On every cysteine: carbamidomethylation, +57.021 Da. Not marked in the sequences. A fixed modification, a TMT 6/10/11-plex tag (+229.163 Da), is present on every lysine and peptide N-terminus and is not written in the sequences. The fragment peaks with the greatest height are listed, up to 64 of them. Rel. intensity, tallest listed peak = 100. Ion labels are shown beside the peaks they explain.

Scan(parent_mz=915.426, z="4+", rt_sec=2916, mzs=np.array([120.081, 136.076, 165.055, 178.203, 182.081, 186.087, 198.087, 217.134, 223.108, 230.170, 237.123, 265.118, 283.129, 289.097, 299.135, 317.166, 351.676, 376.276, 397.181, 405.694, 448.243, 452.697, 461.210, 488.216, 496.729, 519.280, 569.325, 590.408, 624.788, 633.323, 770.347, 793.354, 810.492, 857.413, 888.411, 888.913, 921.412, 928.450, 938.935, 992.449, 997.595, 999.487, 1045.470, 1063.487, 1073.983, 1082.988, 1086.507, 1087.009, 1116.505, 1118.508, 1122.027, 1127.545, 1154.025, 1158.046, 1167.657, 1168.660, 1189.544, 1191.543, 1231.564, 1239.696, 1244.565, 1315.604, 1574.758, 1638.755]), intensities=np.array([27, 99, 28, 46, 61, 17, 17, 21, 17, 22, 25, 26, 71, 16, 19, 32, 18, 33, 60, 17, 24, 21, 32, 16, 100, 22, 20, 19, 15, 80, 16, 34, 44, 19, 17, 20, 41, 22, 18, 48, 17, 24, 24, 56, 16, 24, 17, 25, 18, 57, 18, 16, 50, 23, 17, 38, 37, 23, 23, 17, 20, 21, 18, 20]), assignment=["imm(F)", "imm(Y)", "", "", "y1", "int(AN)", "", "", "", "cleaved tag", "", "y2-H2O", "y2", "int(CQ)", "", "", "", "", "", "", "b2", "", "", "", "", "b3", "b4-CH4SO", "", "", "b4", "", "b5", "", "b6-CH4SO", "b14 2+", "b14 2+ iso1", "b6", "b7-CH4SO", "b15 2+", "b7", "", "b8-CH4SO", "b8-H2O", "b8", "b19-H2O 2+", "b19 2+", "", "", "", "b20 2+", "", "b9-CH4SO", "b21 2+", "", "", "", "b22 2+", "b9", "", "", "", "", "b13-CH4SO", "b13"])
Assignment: AM[Oxidation]ANCQAAQGQYVHTGSSGAAATQSLFTASYTY
Match probability: 0.99
Elemental formula: C153[13C]4H237N42[15N]O54S2
Calculated mass: 3657.6667 Da
Intensity explained: 56%
Bond coverage: 17 of 32
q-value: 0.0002
From protein: Fructose-bisphosphate aldolase B (Aldob, Q91Y97)
Position in protein: 332-364
Order not fixed by the main ion series: A1-M2, G10-V13, G16-G19, T23-Y31

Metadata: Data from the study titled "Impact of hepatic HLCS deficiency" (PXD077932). The biological material was derived from Mus musculus. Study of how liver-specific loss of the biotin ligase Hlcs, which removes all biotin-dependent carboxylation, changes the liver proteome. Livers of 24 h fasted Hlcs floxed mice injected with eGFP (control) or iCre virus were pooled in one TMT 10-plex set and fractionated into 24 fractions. Sample conditions: run type: fraction series; material: liver; genotype: Hlcs floxed; time: 24 h fasted; tmt mix: eGFP-injected control and iCre-injected Hlcs liver knockout; fraction: 1. enzyme=trypsin. Data were collected with HCD fragmentation on Orbitrap Fusion Lumos.